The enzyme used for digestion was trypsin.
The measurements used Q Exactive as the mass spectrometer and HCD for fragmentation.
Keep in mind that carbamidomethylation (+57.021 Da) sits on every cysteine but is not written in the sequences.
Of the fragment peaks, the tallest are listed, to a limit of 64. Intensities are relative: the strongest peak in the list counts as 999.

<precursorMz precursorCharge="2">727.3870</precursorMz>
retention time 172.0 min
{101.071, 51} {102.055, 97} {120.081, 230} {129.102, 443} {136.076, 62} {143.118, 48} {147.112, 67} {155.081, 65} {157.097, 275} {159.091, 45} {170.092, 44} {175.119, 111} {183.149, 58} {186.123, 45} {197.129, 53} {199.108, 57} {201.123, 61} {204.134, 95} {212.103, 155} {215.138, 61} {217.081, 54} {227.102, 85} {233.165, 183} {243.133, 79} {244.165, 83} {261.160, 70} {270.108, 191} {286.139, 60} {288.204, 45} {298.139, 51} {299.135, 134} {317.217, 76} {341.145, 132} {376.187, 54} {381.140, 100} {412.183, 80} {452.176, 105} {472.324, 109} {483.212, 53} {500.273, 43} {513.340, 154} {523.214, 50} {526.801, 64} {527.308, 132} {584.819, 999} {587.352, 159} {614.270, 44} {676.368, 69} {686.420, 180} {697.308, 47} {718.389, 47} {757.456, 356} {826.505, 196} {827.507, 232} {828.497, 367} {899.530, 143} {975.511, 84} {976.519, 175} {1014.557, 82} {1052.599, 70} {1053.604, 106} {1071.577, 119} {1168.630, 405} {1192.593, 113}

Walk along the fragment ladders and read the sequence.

Converting the precursor at m/z 727.3870 (2+) to neutral mass gives 1452.759 Da.

Stepping through the y ions from the C-terminus, beginning from water plus a proton (19.018):
y1 175.119: +156.101 = R
y2 288.204: +113.085 = L/I
y4 472.324: +184.120 = tentatively A + L/I, order unknown
y5 587.352: +115.028 = D
y6 686.420: +99.068 = V
y7 757.456: +71.036 = A
y8 828.497: +71.041 = A
y9 899.530: +71.033 = A
y10 1014.557: +115.027 = D
y11 1071.577: +57.020 = G
y12 1168.630: +97.053 = P
Difference between MH+ and the last y ion: 285.14 = tentatively E + R, or V + W, order unknown

Stepping through the b ions from the N-terminus, beginning from a proton (1.007):
b ion 157.097: +156.090 = tentatively R, or G + V, order unknown
b ion 286.139: +129.042 = E
b ion 697.308: +411.169 = a stretch of undetermined residues

From these steps alone: {156.090}EPGDAAAVD{184.120}LR. I and L are not distinguished.

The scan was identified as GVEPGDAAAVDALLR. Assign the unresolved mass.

- GV: calculated 156.090, observed 156.090
- AL: calculated 184.121, observed 184.120
Total: 1452.757 Da calculated, 1452.759 Da from the precursor.

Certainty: 99%
Peak identities: 584.82 is y(12)++ | 129.10 is a(2) | 1168.63 is y(12) | 828.50 is y(8) | 757.46 is y(7) | 157.10 is b(2) | 270.11 is internal PGD | 686.42 is y(6) | 587.35 is y(5) | 899.53 is y(9) | 341.15 is internal PGDA | 1071.58 is y(11) | 175.12 is y(1) | 472.32 is y(4) | 102.06 is immonium E | 227.10 is internal EP | 1014.56 is y(10) | 412.18 is internal PGDAA | 155.08 is internal PG | 286.14 is b(3) | 199.11 is internal EP-CO | 697.31 is b(8) | 288.20 is y(2)